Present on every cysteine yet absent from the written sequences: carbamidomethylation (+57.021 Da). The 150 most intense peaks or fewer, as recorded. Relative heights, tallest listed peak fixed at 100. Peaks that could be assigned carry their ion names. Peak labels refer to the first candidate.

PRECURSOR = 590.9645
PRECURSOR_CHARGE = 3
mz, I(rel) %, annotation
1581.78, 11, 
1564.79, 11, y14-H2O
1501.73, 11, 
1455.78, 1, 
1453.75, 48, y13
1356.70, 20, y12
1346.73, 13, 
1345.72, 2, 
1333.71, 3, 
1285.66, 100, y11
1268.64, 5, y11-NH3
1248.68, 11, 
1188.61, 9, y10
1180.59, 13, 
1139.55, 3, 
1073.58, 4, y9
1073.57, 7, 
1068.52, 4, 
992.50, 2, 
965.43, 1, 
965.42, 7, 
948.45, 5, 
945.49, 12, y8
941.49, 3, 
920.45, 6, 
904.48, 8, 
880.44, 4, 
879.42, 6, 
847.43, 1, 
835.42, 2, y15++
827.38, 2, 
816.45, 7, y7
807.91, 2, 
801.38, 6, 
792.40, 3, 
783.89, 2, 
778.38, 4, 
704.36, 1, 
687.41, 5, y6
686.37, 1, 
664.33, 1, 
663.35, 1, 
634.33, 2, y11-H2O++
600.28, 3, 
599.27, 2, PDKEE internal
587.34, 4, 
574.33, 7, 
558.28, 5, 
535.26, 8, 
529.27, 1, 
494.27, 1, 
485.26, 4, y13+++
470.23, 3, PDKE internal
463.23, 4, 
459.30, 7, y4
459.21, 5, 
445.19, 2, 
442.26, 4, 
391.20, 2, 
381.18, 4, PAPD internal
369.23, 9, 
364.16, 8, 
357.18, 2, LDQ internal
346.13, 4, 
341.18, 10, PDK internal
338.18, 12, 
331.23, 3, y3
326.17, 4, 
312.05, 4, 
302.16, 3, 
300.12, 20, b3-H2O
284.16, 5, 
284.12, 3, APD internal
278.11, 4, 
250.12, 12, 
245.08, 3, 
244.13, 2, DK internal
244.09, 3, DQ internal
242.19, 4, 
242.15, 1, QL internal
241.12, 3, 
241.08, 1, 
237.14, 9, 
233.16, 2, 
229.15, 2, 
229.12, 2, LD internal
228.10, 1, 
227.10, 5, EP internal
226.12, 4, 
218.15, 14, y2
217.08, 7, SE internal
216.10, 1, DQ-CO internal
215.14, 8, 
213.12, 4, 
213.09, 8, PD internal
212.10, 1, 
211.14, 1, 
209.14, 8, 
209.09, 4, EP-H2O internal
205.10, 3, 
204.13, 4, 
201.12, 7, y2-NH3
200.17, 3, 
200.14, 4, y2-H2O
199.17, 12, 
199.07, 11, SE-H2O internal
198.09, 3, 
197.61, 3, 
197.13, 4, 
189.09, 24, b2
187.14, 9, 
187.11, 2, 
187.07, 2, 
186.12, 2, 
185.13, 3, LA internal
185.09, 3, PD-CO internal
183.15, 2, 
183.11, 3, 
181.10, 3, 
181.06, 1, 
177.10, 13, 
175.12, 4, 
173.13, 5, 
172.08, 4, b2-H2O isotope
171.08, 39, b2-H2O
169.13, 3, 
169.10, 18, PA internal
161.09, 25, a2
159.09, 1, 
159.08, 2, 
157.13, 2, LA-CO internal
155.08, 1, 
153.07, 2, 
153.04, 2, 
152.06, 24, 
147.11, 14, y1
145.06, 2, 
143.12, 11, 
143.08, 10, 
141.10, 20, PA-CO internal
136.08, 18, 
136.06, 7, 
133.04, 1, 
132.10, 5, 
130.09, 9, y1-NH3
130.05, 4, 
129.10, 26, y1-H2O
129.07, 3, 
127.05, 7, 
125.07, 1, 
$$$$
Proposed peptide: TSEPAPDKEELDQLAK
Conf.: secure
Runners-up: none in contention
Source protein: Carboxypeptidase A1 (Cpa1, Q7TPZ8)
Protein positions: 319-334
Precursor neutral mass: 1769.872 Da
Specificity: one end was not made by the enzyme
Order not shown by the fragments: L11-D12

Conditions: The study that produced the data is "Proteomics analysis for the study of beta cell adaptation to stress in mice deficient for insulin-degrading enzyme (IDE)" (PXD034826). Sampled organism(s): Mus musculus. Islets (~100 per mouse) lysed in RIPA, ethanol-precipitated, reduced/alkylated (TCEP/CAA), trypsin digested; nanoLC on 50 cm C18 column, 180 min gradient, Q Exactive Plus, top-10 data-dependent HCD, triplicate injections. Peptides were generated by digestion with trypsin. Where isotope peaks gave a fragment's charge, it was converted to its singly charged m/z.